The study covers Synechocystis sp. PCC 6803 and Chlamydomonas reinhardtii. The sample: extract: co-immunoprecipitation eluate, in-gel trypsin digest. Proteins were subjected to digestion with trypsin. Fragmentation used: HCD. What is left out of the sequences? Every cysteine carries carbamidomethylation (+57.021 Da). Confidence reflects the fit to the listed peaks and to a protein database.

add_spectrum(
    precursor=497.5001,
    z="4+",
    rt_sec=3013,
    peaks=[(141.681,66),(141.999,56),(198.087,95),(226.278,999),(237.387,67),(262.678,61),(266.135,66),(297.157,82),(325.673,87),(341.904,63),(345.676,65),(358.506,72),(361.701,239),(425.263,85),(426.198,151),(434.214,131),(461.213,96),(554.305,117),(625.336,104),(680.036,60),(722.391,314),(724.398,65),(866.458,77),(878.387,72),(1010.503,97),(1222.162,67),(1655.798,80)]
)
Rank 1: LPGAAHPFADGSGSPAEHLR
Confidence: 0.90
Mods: none
Chemical formula: C87H131N27O27
Share of listed intensity explained: 35%
Cleavages seen: 6 of 19
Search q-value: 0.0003
From protein: L-ascorbate peroxidase (apx1, O49822)
Protein positions: 158-177
Precursor neutral mass: 1985.971 Da
Peak annotations:
- 297.16: int(PGAA)
- 361.70: y6 2+
- 425.26: y3
- 434.21: int(PGAAH)
- 554.31: y4
- 625.34: y5
- 722.39: y6
- 866.46: y8
- 1010.50: y10